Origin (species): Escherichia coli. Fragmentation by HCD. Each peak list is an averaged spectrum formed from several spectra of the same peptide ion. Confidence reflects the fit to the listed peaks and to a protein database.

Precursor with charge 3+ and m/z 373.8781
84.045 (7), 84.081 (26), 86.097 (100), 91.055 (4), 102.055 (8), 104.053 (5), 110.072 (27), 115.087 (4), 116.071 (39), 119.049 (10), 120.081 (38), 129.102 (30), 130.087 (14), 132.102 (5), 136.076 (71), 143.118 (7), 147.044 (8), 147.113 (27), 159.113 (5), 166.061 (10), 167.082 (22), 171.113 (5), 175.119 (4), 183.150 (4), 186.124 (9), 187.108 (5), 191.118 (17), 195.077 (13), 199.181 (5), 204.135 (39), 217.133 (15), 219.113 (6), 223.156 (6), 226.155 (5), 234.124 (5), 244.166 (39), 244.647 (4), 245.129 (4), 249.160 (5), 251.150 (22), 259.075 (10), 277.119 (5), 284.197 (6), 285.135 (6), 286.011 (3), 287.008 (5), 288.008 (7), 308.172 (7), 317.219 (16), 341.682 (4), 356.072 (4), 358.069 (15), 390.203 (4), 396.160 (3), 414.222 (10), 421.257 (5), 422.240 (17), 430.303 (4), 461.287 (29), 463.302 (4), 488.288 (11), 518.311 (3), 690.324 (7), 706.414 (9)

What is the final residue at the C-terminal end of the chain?
Lysine, i.e. K.

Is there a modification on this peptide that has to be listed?
No, none to report.

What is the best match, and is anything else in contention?
1. YIHFEIIGK [almost certain, 99%]

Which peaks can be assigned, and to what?
86.097 imm. L/I, 136.076 imm. Y, 204.135 y2, 120.081 imm. F, 129.102 y1-H2O, 147.113 y1, 110.072 imm. H, 84.081 imm. K-NH3, 251.150 internal IH, 422.240 y7 2+, 317.219 y3, 130.087 y1-NH3, 186.124 y2-H2O, 706.414 y6, 102.055 imm. E, 84.045 imm. E-H2O, 143.118 internal IG-CO, 690.324 b5, 285.135 internal HF, 223.156 internal IH-CO, 284.197 internal IIG, 171.113 internal IG, 159.113 y3 2+, 277.119 internal FE, 249.160 a2, 187.108 y2-NH3, 390.203 internal FEI, 430.303 y4

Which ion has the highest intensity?
The identity of the m/z 86.097 peak is imm. L/I: the immonium ion of leucine or isoleucine.

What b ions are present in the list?
b5.